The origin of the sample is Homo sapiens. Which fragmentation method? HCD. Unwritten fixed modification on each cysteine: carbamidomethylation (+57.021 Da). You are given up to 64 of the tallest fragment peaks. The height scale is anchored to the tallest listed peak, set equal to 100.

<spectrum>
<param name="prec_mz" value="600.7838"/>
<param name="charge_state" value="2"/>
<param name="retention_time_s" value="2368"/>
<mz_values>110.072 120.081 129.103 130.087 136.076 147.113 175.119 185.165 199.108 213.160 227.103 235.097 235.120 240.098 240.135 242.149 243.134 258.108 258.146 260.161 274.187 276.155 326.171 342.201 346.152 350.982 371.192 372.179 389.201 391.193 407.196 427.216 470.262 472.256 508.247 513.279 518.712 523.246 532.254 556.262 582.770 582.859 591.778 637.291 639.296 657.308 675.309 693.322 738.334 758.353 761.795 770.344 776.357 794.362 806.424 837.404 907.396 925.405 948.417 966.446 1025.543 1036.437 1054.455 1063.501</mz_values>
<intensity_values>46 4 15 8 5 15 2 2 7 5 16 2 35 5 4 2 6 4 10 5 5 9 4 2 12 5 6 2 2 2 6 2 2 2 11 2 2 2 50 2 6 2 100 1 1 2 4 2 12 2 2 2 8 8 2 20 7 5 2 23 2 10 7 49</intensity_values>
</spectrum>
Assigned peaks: y1 +K = 147.113 | y2 +E = 276.155 | y3 +M = 407.196 | y4 +T = 508.247 | y5 +E = 637.291 | y6 +T = 738.334 | y7 +V = 837.404 | y8 +E = 966.446 | y9 +P = 1063.501 | y9^2+ = 532.254 | b2 +HP = 235.120 | b6 = 693.322 | b7 +T = 794.362 | b8 +M = 925.405 | b9 +E = 1054.455 | y1-18 = 129.103 | y1-17 = 130.087 | y2-18 = 258.146 | y9-18^2+ = 523.246 | b3-18 = 346.152 | b6-18 = 675.309 | b7-18 = 776.357 | b8-18 = 907.396 | b9-18 = 1036.437 | precursor-18^2+ = 591.778 | PE-28 internal = 199.108 | PE internal = 227.103 | PEV internal = 326.171 | PEVTE internal = 556.262 | PEVTET internal = 657.308 | immonium H = 110.072
Best match: HPEVTETMEK - secure
Modifications: none | Elemental formula: C50H81N13O19S | Calculated monoisotopic mass: 1199.5492 Da | Mass error: +3.2 ppm | Cleavages seen: 9 of 9 | Source protein: Ubiquitin-like protein 4A (UBL4A, P11441) | Residues: 144-153 | Observed mass: 1199.553 Da | Order not fixed by the main ion series: none